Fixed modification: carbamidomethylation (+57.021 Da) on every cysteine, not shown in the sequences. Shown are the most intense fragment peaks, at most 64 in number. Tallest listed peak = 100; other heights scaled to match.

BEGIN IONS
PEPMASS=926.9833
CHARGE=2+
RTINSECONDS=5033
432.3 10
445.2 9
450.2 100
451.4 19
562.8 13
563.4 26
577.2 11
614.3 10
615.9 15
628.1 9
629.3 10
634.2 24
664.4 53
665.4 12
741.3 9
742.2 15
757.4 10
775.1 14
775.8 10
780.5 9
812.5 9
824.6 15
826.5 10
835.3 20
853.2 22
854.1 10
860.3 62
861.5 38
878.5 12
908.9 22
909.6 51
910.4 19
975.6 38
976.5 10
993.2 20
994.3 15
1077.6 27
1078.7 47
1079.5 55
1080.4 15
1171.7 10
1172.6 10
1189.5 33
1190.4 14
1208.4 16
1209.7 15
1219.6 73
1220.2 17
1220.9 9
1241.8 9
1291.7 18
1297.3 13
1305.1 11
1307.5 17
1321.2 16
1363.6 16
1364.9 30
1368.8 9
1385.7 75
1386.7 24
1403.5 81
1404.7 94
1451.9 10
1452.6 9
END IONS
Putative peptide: AIFASGSPFDPVTLPDGR(+6)
How sure: 0.90
Alternatives: none
Modifications: a heavy SILAC label on R18
Chemical formula: C78[13C]6H127N21O26
Monoisotopic mass: 1851.9462 Da
Error: +3.1 ppm
Intensity explained: 44%
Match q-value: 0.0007
From protein: NADP-dependent malic enzyme (Me1, P06801)
Position in protein: 428-445
Order taken from the database: A1-S5, G6-S7, P8-F9, D10-V12, P15-R18
Ions assigned:
mz,ion
450.2,y4
451.4,y4 13C
563.4,y5
634.2,b7
664.4,y6
665.4,y6 13C
860.3,y8 or b9-H2O
878.5,b9
975.6,y9
976.5,y9 13C
1189.5,b12
1190.4,b12 13C
1219.6,y11
1363.6,y13
1385.7,b14-H2O
1386.7,b14-H2O 13C
1403.5,b14

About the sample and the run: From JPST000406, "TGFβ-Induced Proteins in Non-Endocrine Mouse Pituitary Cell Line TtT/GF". The specimen is from Mus musculus. Sample details: strain: TtT/GF; material: cultured cells; silac mix: vehicle (light) and SB431542 TGFβ receptor I inhibitor (heavy); fraction: fraction 3. The digestion used trypsin. Spectra were acquired on LTQ Orbitrap. The fragment scans are low resolution (about ±0.5 m/z).